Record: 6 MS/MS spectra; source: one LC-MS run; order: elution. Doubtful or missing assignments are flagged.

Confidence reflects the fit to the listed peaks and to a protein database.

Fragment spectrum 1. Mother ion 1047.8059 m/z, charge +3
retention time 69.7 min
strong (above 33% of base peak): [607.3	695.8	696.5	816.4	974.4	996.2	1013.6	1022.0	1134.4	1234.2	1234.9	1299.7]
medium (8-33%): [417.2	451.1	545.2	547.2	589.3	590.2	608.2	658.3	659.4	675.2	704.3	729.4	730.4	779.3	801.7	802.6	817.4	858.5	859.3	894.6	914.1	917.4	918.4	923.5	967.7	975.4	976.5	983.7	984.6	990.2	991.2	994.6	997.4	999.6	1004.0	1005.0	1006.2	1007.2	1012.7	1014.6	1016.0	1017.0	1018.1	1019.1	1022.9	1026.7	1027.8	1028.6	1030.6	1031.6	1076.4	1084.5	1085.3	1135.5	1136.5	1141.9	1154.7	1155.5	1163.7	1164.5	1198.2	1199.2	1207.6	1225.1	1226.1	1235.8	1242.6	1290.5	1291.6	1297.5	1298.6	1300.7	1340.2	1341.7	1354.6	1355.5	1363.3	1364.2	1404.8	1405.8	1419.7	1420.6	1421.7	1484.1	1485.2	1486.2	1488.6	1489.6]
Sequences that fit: no confident match

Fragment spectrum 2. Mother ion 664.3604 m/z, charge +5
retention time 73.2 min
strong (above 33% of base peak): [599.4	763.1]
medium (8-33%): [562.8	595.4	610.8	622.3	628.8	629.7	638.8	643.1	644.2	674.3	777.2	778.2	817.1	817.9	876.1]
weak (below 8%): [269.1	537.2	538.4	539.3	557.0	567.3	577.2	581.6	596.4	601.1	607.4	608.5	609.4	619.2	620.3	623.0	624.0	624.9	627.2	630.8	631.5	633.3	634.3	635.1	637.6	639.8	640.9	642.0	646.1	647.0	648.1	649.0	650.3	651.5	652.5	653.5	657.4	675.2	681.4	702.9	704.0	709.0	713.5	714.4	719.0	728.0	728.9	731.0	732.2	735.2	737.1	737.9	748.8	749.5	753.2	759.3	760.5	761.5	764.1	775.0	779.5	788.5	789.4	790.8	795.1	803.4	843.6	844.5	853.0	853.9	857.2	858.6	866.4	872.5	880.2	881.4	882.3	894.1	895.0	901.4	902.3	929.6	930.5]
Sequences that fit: unidentified

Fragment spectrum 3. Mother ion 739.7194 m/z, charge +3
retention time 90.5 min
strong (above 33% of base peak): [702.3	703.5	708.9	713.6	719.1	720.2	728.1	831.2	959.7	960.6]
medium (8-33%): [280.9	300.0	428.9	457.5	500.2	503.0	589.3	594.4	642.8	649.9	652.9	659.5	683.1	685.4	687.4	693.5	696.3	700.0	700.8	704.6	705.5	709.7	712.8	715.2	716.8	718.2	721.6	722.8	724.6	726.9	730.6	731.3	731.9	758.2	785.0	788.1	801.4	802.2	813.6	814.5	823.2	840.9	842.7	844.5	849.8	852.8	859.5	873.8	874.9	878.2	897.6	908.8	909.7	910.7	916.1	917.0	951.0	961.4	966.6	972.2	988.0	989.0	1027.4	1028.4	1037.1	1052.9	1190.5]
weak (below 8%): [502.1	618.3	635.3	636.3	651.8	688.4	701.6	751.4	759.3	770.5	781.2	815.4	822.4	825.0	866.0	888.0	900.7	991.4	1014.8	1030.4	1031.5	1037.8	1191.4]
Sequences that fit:
1) IE[Carbamidomethyl]TELRDIC[Carbamidomethyl]NDVLSLLEK [toss-up, 60%]
2) [Carbamidomethyl]-IETELRDIC[Carbamidomethyl]NDVLSLLEK [long shot, 25%]
3) something unlisted [long shot, 15%]
Fragment ions under the best match: y5 = 589.3; b9²⁺ = 594.4; y6-NH3 = 685.4; y6 or y17³⁺ = 702.3; b11²⁺ = 708.9; y13²⁺ = 788.1; y7 = 801.4; y14²⁺ = 844.5; y16²⁺ = 959.7; b8 = 1027.4; y9 = 1030.4; y17²⁺ = 1052.9; y10 = 1190.5; y10 13C = 1191.4

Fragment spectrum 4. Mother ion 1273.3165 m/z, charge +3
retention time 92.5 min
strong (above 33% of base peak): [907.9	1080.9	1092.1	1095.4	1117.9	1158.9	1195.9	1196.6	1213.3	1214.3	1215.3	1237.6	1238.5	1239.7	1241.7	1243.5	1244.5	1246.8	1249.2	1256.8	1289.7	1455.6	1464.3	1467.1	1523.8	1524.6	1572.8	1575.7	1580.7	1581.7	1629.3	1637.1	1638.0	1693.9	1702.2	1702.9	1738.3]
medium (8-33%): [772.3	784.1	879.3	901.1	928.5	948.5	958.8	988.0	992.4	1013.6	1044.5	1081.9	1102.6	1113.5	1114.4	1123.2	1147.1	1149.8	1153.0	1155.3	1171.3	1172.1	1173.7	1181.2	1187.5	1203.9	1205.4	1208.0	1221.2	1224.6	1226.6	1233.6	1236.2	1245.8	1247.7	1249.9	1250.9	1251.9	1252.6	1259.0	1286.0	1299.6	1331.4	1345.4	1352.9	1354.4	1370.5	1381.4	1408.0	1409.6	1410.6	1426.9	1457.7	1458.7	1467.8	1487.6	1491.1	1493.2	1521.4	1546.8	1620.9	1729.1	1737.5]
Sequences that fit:
1) [Carbamidomethyl]-SSIAELNNNIQSVSDTSSVTFQYLTLLKDMWKK [toss-up, 50%]
2) something unlisted [toss-up, 50%]
Fragment ions: b7 = 772.3; y12²⁺ = 784.1; y7 = 948.5; y28³⁺ = 1092.1; y18²⁺ = 1095.4; b10 = 1113.5; y30³⁺ = 1158.9; y20²⁺ or y31³⁺ = 1196.6; b11-NH3 or b32³⁺ = 1224.6; b11 = 1241.7; b26-H2O²⁺ = 1426.9; y25²⁺ = 1467.1; y26²⁺ = 1523.8; y27²⁺ = 1580.7; y29²⁺ = 1702.2; y30²⁺ = 1737.5

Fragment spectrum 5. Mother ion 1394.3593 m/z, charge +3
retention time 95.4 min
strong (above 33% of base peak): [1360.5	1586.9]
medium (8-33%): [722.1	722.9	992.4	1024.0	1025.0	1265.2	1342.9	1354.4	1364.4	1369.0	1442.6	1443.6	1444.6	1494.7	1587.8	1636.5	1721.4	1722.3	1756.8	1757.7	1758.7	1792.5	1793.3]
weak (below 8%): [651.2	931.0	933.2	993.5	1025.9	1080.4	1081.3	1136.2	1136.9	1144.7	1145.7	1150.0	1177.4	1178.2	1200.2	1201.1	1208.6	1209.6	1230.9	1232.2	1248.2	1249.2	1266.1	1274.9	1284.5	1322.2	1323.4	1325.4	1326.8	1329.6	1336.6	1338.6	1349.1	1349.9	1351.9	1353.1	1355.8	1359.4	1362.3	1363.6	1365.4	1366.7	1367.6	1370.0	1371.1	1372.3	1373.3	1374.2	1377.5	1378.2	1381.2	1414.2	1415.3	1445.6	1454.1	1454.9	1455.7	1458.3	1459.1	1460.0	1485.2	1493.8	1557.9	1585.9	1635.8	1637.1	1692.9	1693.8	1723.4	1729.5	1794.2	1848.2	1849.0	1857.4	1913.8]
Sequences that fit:
1) QNLLQAAGNVGQASGELLQQIGESDTDPHFQDVLM[Oxidation]QLAK with an M+1 precursor [likely, 65%]
2) QNLLQ[Deamidated]AAGNVGQASGELLQQIGESDTDPHFQDVLM[Oxidation]QLAK [long shot, 10%]
3) QN[Deamidated]LLQAAGNVGQASGELLQQIGESDTDPHFQDVLM[Oxidation]QLAK [long shot, 5%]
4) something unlisted [long shot, 20%]
Fragment ions under the best match: y12²⁺ = 722.1; b10-NH3 = 992.4; b10-NH3 13C = 993.5; y18²⁺ = 1024.0; y20²⁺ = 1144.7; y22²⁺ = 1265.2; b27-H2O²⁺ = 1360.5; y12 = 1442.6; y12 13C = 1443.6; y26²⁺ = 1458.3; y27²⁺ = 1493.8; y30²⁺ = 1635.8; y31²⁺ = 1692.9; y32²⁺ = 1721.4; b33-H2O²⁺ = 1722.3; y33²⁺ or y15-NH3 = 1756.8; y34²⁺ = 1792.5

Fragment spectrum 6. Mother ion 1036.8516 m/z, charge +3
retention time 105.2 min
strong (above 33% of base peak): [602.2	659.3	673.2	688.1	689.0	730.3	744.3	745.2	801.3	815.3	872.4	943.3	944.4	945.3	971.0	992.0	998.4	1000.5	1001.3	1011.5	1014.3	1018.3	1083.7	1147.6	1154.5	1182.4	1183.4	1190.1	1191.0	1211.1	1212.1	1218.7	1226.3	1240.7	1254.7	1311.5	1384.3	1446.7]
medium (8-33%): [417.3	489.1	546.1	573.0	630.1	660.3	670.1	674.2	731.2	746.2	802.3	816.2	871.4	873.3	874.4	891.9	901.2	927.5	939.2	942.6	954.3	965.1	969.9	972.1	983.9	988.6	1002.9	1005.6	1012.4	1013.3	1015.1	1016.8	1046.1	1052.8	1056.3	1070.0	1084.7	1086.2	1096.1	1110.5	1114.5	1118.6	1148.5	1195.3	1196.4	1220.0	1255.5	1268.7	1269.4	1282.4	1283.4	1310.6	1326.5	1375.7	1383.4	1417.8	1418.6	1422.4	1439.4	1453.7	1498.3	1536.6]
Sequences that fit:
1) GTEWVDPEDPTVIAENELLGAAAAIE[Carbamidomethyl]AAAK [long shot, 20%]
2) GTEWVDPEDPTVIAENELLGAAAAIEAAAK[Carbamidomethyl] [long shot, 10%]
3) something unlisted [likely, 70%]
Fragment ions under the best match: y5 = 546.1; y6 = 659.3; y6 13C = 660.3; b6-H2O = 670.1; b6 = 688.1; y7 = 730.3; y7 13C = 731.2; y8 = 801.3; y8 13C = 802.3; y9 = 872.4; y9 13C = 873.3; y18²⁺ = 891.9; y10 = 943.3; y10 13C = 944.4; y20²⁺ = 992.0; b18²⁺ = 998.4; y11 = 1000.5; y11 13C = 1001.3; b20²⁺ = 1083.7; b22²⁺ = 1154.5; b23²⁺ = 1190.1; y24²⁺ = 1211.1; y25²⁺ = 1268.7; b12 = 1326.5

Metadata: Digestion of the proteins employed trypsin. Fragmented using CID. Fragments were measured at unit resolution, so match them within 0.5 m/z.